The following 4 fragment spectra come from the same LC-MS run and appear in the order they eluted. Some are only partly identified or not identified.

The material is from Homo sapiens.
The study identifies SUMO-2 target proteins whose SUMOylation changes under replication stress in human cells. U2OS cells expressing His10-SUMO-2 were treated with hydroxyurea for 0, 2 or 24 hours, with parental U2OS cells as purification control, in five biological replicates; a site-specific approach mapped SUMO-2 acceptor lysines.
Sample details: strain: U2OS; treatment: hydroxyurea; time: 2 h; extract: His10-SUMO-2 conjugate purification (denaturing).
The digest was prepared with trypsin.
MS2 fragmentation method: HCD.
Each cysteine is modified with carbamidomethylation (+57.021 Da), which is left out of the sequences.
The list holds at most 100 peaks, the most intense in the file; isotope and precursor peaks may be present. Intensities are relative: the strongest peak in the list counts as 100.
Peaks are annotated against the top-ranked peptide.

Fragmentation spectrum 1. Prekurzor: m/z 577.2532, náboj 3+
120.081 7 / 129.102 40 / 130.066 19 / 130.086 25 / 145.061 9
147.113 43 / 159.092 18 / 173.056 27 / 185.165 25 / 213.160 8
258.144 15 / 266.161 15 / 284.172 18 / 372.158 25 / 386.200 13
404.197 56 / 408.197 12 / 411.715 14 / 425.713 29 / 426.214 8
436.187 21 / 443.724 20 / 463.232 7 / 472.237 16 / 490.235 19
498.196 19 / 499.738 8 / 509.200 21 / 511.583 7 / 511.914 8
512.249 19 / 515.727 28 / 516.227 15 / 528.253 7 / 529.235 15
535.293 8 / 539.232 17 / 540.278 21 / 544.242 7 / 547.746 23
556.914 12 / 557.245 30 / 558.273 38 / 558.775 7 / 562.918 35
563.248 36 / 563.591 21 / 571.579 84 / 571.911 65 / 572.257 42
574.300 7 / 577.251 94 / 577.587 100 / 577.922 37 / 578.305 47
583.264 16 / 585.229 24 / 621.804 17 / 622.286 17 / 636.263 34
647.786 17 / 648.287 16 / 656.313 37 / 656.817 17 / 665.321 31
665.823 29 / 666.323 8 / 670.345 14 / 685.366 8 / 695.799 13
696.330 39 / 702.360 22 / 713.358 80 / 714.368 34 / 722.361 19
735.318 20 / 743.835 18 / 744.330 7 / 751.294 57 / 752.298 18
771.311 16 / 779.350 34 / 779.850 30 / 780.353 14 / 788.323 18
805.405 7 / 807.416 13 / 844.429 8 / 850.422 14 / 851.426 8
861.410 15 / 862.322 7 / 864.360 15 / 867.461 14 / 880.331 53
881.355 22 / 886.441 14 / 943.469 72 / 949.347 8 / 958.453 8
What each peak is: prec^3+ 13C (577.59), prec^3+ (577.25), prec-NH3^3+ (571.58), b6 (713.36), prec-NH3^3+ 13C (571.91), y6 (751.29), y7 (880.33), y1 (147.11), y1-H2O (129.10), b6-NH3 (696.33), prec^3+ 13C2 (577.92), y5 (636.26), y13^2+ (779.35), b6 13C (714.37), y13^2+ 13C (779.85), b7^2+ (425.71), b1 (173.06), y1-NH3 (130.09), b9^2+ (547.75), y8^2+ (509.20), y3 (436.19), y12-NH3^2+ (735.32), y2-NH3^2+ (130.07), b8^2+ (490.24), y6 13C (752.30), y12^2+ (743.84), b9-NH3^2+ (539.23), b11^2+ (647.79), b11^2+ 13C (648.29), b10^2+ (583.26), b4 (529.24), y2-H2O (258.14), b7 (850.42), y13^2+ 13C2 (780.35), a1 (145.06), a6 (685.37), b7^2+ 13C (426.21), b7 13C (851.43), y7-H2O (862.32)
Match: (carb)-EAERLAHEDAECEK (confidence 99%)
Precursor mass error: +0.3 ppm
Protein's organism: Homo sapiens
Residues the ladder does not order: E3-R4, L5-A6, C12-E13

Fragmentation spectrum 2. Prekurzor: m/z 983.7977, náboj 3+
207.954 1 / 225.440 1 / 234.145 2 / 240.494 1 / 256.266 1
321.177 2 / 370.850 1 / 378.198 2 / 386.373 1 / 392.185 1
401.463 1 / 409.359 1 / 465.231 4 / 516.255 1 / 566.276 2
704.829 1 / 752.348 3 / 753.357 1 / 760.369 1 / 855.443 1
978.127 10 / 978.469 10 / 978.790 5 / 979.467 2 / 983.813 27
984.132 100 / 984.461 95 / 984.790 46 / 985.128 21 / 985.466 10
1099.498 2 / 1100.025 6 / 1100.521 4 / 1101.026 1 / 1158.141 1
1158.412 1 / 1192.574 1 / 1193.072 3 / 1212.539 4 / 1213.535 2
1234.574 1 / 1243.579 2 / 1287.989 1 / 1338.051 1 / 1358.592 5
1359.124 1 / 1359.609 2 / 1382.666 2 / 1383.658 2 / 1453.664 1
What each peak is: prec-NH3^3+ (978.13), prec-NH3^3+ 13C (978.47), y5 (465.23), y11 (1212.54), b20^2+ 13C (1193.07), y7 (752.35), y4 (378.20), b19^2+ (1099.50), y6 (566.28), y2 (234.15), y11 13C (1213.54), y3 (321.18), y13 13C (1383.66), y13 (1382.67), y14 (1453.66), b20^2+ (1192.57), b21-NH3^2+ (1234.57), b8^2+ (516.26), y7 13C (753.36)
Match: (pyro)-QRRVEHNQSYSQAGITETEWTSGSSK (confidence 90%)
Precursor mass error: +2.2 ppm
Protein's organism: Homo sapiens
Residues the ladder does not order: Q1-Q8, S9-Q12, G14-I15, T16-E19, S25-K26

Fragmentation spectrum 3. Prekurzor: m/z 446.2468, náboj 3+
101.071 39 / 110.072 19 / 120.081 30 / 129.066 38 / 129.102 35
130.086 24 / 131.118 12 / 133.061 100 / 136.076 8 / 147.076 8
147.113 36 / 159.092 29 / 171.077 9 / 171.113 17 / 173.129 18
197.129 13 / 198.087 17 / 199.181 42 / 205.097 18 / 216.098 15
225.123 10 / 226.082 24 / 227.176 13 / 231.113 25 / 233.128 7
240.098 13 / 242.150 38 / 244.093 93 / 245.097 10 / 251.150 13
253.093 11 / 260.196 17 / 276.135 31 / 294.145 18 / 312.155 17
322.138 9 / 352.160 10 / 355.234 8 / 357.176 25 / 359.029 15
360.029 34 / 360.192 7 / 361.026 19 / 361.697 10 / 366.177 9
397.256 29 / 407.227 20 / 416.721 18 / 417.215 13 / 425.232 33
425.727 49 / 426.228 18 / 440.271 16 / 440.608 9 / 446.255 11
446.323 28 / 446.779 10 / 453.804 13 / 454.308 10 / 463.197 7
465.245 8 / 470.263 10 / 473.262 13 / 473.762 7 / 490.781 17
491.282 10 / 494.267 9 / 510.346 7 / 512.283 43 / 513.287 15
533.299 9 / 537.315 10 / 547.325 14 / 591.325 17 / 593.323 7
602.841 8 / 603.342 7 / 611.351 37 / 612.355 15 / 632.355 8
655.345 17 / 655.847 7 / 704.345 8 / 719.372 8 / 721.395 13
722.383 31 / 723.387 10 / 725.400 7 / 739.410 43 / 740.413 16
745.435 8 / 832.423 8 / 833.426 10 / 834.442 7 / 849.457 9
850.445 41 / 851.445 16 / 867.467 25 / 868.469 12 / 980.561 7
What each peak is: b2 (244.09), y7-NH3^2+ (425.73), y4 (512.28), y6 (739.41), internal-LL-CO (199.18), y7-NH3 (850.45), Imm-Q (101.07), internal-QL (242.15), y5 (611.35), y1 (147.11), y1-H2O (129.10), y7-H2O^2+ (425.23), y6-NH3 (722.38), y3 (397.26), y7 (867.47), b3 (357.18), b2-H2O (226.08), y1-NH3 (130.09), Imm-H (110.07), y7-NH3^2+ 13C (426.23), y8^2+ (490.78), y2 (260.20), y7-NH3 13C (851.45), y6 13C (740.41), y4 13C (513.29), a2 (216.10), y5 13C (612.36), y9^2+ (547.33), internal-HL (251.15), internal-LL (227.18), y6-H2O (721.40), y7 13C (868.47), internal-DH (253.09), b4 (470.26), y6-NH3 13C (723.39), y8^2+ 13C (491.28), y6-NH3^2+ (361.70), b2 13C (245.10), internal-VDH (352.16), y4-H2O (494.27), internal-DHL (366.18), y7-H2O (849.46), internal-VDHL (465.25), y10-NH3^2+ (602.84), internal-QLL (355.23), y8 (980.56), y10-NH3^2+ 13C (603.34)
Match: N(deam)QLLQQVDHLK (confidence 55%) or NQ(deam)LLQQVDHLK (confidence 45%)
Protein's organism: Homo sapiens

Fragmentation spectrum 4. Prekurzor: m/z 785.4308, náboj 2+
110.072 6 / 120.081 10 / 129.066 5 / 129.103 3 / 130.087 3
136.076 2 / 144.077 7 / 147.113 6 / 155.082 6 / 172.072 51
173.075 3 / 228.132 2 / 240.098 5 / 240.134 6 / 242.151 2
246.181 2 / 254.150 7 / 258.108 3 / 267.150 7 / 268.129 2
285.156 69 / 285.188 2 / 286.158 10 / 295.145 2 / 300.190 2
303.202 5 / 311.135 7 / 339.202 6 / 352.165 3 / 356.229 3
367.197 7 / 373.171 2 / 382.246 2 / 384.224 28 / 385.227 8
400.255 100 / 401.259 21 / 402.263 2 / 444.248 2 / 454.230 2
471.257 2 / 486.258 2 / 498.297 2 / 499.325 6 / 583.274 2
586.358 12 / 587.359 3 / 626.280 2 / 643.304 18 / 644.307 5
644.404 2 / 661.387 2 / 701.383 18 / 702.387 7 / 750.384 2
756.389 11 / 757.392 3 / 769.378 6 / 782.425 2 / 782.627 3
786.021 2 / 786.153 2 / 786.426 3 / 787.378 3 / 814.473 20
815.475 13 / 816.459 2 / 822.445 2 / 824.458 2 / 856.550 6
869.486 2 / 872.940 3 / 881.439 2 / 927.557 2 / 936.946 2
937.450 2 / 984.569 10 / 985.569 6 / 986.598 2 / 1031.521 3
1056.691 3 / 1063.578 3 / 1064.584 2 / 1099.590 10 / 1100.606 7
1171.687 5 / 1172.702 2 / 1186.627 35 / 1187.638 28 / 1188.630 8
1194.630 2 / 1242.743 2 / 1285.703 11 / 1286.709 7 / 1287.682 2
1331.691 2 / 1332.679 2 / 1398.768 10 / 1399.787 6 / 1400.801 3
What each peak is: y4 (400.26), b2 (285.16), b1 (172.07), y12 (1186.63), y12 13C (1187.64), b3 (384.22), y4 13C (401.26), y8 (814.47), y7 (701.38), b6 (643.30), y8 13C (815.48), y6 (586.36), b7 (756.39), y13 (1285.70), y10 (984.57), y14 (1398.77), y11 (1099.59), b2 13C (286.16), b3 13C (385.23), y13 13C (1286.71), b2-H2O (267.15), internal-VPG (254.15), y7 13C (702.39), b3-NH3 (367.20), a1 (144.08), y10 13C (985.57), y1 (147.11), internal-PG (155.08), y5 (499.33), b6 13C (644.31), y3 (303.20), y1-NH3 (130.09), y6 13C (587.36), b1 13C (173.08), b7 13C (757.39), y1-H2O (129.10), a3 (356.23), y9 (927.56), y4-H2O (382.25), y2 (246.18), b4-NH3 (454.23), internal-SDGL (373.17), b4 (471.26), b2-NH3 (268.13), b6-NH3 (626.28), y4 13C2 (402.26), internal-LVS (300.19)
Match: (carb)-QLVSDGLLDSVPGVK (confidence 99%)
Precursor mass error: +3.9 ppm
Protein's organism: Homo sapiens
Residues the ladder does not order: none